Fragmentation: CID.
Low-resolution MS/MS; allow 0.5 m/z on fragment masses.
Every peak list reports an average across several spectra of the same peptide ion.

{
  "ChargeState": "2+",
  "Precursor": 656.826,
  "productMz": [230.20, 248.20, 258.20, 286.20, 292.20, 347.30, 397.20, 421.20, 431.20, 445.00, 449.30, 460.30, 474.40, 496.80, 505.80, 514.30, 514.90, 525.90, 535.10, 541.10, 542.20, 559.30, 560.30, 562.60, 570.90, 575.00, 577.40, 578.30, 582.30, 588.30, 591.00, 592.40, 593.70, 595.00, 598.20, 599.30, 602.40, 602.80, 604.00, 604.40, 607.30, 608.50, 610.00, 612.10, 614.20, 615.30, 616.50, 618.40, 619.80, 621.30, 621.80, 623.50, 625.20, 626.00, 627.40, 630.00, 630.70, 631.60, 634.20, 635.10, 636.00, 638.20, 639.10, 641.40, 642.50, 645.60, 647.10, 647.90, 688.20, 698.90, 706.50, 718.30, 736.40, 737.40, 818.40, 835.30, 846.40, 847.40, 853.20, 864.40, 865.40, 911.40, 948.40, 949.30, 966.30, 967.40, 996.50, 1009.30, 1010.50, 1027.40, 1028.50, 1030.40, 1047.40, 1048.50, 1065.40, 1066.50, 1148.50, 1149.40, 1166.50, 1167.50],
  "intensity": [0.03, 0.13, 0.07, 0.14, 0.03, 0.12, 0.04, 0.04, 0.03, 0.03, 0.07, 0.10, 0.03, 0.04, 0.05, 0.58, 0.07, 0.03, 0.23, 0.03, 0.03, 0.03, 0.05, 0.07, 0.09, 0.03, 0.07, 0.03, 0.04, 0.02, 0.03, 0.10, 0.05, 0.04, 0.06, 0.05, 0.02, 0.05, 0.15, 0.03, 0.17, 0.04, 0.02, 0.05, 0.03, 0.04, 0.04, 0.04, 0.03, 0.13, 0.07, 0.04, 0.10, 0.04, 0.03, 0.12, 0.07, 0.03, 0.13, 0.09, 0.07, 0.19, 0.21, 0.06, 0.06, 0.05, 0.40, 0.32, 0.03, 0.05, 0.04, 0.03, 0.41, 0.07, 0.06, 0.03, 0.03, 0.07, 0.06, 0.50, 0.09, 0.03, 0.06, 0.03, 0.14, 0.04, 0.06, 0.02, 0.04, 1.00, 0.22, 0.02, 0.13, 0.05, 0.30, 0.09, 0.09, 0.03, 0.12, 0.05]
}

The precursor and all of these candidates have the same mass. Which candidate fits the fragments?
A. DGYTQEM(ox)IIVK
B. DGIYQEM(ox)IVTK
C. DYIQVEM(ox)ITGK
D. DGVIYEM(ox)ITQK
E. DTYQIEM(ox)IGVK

Chosen: B (DGIYQEM(ox)IVTK).

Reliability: very strong, 99%
Interpreted peaks: [(248.20, "y2"), (347.30, "y3"), (460.30, "y4"), (607.30, "y5"), (736.40, "y6"), (864.40, "y7"), (1027.40, "y8"), (514.30, "y8^2+"), (570.90, "y9^2+"), (286.20, "b3"), (449.30, "b4"), (853.20, "b7"), (966.30, "b8"), (1065.40, "b9"), (1166.50, "b10"), (230.20, "y2-H2O"), (718.30, "y6-H2O"), (846.40, "y7-H2O"), (847.40, "y7-NH3"), (431.20, "b4-H2O"), (559.30, "b5-H2O"), (688.20, "b6-H2O"), (835.30, "b7-H2O"), (948.40, "b8-H2O"), (1047.40, "b9-H2O"), (1148.50, "b10-H2O"), (258.20, "a3"), (421.20, "a4"), (737.40, "y6 M+1"), (865.40, "y7 M+1"), (967.40, "b8 M+1"), (1028.50, "y8 M+1"), (1066.50, "b9 M+1"), (1167.50, "b10 M+1")]